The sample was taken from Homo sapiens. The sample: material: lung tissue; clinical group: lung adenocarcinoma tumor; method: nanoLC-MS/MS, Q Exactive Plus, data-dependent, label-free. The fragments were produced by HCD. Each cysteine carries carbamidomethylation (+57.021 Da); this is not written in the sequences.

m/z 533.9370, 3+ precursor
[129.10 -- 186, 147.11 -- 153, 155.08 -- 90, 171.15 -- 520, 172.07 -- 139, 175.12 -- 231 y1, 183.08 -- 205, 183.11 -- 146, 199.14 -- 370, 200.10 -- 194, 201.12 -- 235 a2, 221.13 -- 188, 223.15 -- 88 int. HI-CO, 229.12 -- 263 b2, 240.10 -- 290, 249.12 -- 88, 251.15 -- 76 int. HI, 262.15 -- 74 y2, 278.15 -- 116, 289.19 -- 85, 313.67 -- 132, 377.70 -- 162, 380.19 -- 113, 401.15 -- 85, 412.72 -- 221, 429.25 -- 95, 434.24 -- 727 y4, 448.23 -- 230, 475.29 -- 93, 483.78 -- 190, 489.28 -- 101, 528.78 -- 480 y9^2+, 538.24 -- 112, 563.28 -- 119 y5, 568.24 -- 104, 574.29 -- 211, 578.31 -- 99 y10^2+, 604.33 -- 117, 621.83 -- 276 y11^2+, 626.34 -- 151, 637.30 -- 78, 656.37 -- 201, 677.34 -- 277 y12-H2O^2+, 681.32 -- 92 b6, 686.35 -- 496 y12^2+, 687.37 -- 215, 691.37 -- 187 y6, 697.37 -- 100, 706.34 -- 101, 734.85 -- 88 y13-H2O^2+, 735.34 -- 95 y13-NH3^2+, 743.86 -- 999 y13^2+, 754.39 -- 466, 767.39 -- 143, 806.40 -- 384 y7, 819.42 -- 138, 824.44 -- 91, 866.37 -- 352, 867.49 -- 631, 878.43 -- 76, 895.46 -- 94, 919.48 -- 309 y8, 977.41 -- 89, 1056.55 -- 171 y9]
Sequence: LN(+0.98)ESVHIDKETASR, 0.99
Modified residues: deamidation on N2
Molecular formula: C66H110N20O26
Theoretical neutral mass: 1598.7900 Da
Matched intensity: 43%
Source protein: Lysosome membrane protein 2 (SCARB2, Q14108)
Species: Homo sapiens
Precursor neutral mass: 1598.789 Da
Order taken from the database: T11-A12